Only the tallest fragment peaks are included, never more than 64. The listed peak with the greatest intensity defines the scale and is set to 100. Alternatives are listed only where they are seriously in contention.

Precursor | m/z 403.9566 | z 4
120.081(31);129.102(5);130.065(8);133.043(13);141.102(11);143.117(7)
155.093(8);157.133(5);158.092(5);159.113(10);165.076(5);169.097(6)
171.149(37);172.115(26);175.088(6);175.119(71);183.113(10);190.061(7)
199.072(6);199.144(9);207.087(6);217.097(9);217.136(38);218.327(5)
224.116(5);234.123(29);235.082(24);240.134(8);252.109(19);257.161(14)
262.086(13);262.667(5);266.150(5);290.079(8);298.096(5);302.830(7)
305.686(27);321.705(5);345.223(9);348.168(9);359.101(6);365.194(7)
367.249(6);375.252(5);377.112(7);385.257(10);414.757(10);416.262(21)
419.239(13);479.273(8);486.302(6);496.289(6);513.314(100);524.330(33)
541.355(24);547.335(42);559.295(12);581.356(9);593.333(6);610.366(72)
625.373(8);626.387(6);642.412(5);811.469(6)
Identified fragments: y1 +R 175.12 | y4 +PLR 541.36 | y5 +T 642.41 | y5²⁺ 321.71 | y7²⁺ +SV 414.76 | y8²⁺ +E 479.27 | y9²⁺ +C[Carbamidomethyl] 559.30 | y1-NH3 158.09 | y4-NH3 524.33 | y4-NH3²⁺ 262.67 | y5-NH3 625.37 | y7-NH3 811.47 | a2 217.14 | int C[Carbamidomethyl]ES-H2O 359.10 | int LNH 365.19 | int C[Carbamidomethyl]ES 377.11 | imm. C(cam) 133.04
Possible sequences:
1. MLNHC[Carbamidomethyl]ESVTPLRR 0.99
Calculated monoisotopic mass: 1611.7974 Da; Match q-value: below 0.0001; Protein match: Enoyl-[acyl-carrier-protein] reductase [NADH] (fabI, B4EWL3); Protein's organism: Proteus mirabilis; Precursor neutral mass: 1611.797 Da; Order taken from the database: M1-H4, S7-V8, P10-R12
Probable second peptide in the scan: VVPPAAVR (2+), giving b2 199.14 | y3 345.22 | y4 416.26 | y5 513.31 | y6 610.37

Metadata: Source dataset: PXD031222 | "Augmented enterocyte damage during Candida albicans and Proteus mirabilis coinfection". Species in the dataset: Candida albicans and Proteus mirabilis HI4320. Conditions of this sample: strain: HI4320; medium: KBM cell culture medium; treatment: none (unconditioned medium); time: 5 h. The proteins were cleaved with trypsin. Spectra were acquired on Q Exactive HF.